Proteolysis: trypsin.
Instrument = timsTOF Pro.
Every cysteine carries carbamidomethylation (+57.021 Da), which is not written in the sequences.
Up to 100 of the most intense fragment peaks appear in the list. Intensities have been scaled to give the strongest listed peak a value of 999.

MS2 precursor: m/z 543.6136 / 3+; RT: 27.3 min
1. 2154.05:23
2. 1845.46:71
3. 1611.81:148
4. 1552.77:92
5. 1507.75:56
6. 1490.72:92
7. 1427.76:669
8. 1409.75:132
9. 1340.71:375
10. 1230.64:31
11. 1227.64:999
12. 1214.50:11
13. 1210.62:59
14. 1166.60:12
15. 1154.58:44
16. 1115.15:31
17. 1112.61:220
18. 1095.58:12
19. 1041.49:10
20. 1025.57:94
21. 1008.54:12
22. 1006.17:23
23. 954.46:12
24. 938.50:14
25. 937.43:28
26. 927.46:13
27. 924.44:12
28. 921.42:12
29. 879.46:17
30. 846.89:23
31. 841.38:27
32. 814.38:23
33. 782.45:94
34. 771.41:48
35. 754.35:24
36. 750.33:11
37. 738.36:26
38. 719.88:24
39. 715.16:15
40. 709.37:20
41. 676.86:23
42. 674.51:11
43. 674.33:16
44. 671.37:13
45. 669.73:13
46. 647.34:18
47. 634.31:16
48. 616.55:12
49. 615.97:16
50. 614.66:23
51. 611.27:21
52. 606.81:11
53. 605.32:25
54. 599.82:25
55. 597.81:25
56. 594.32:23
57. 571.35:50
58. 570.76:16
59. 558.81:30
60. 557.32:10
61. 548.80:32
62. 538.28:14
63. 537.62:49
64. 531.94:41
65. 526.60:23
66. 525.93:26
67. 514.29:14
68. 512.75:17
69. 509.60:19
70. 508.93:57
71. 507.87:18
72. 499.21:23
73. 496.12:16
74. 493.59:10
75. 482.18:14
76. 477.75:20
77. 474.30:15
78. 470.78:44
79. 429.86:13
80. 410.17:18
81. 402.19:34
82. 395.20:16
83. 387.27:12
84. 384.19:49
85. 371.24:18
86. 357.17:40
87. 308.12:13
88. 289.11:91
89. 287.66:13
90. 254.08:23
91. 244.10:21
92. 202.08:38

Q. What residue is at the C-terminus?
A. Arginine (R)

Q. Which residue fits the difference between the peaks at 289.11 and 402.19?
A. The distance between the peaks is 113.08, which fits the residue mass of leucine or isoleucine (L/I), 113.08.

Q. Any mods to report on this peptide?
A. No modifications to list.

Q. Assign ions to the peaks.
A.
* 387.27 = y3 +LVR
* 474.30 = y4 +S
* 571.35 = y5 +P
* 782.45 = y7 +PN
* 1025.57 = y9 +SR
* 1112.61 = y10 +S
* 1227.64 = y11 +D
* 1340.71 = y12 +I
* 1427.76 = y13 +S
* 771.41 = y14^2 +N
* 202.08 = b2 +SN
* 289.11 = b3 +S
* 402.19 = b4 +I
* 1008.54 = y9-NH3
* 1095.58 = y10-NH3
* 1210.62 = y11-NH3
* 605.32 = y11-H2O^2
* 1409.75 = y13-H2O
* 384.19 = b4-H2O
* 499.21 = b5-H2O
* 537.62 = prec-H2O^3

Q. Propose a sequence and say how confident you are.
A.
#1 SNSIDSSRPNPSLVR | 99%

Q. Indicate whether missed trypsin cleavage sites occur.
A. Missed sites: 0.

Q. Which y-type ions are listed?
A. y3, y4, y5, y7, y9, y10, y11, y12, y13 and y14.

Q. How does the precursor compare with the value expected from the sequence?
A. theoretical_mz=543.6165; error=-5.4 ppm.